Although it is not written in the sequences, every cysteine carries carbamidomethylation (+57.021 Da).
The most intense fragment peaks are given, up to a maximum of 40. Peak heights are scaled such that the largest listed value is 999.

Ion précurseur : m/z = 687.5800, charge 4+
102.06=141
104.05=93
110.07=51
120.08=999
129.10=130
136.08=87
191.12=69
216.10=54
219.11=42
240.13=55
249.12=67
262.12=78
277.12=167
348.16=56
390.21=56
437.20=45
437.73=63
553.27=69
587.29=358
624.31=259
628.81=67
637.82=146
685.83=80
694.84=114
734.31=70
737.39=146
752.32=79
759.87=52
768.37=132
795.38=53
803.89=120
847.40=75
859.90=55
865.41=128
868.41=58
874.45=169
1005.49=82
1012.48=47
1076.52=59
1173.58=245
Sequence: EKYAEMLFEAFNTPAMHIAYQSR
Chance of being right: 99%
Modifications: none | Calculated monoisotopic mass: 2746.2883 Da | From protein: Actin-like protein 7A (ACTL7A, Q9Y615) | Precursor neutral mass: 2746.291 Da
Fragment annotation: Imm-F at 120.08, y10^2 at 587.29, y5 at 624.31, y10 at 1173.58, y7 at 874.45, int(FE) at 277.12, y11^2 at 637.82, y6 at 737.39, a1 at 102.06, y13^2 at 768.37, b7 at 865.41, y14^2 at 803.89, y12^2 at 694.84, Imm-M at 104.05, Imm-Y at 136.08, y8 at 1005.49, y12-18^2 at 685.83, b6 at 752.32, int(FN) at 262.12, b7-18 at 847.40, b6-18 at 734.31, y4 at 553.27, int(AF-28) at 191.12, int(FE-28) at 249.12, y11-18^2 at 628.81, y7^2 at 437.73, y9 at 1076.52, y15^2 at 868.41, y3 at 390.21, int(FEA) at 348.16, y15-17^2 at 859.90, b2-18 at 240.13, int(NT) at 216.10, y14-17^2 at 795.38, y13-17^2 at 759.87, Imm-H at 110.07, b8 at 1012.48, int(PAMH) at 437.20, int(AF) at 219.11

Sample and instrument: Sample organism: Homo sapiens. Sample conditions: material: ejaculated spermatozoa. The digesting enzyme was trypsin. Which fragmentation method? HCD.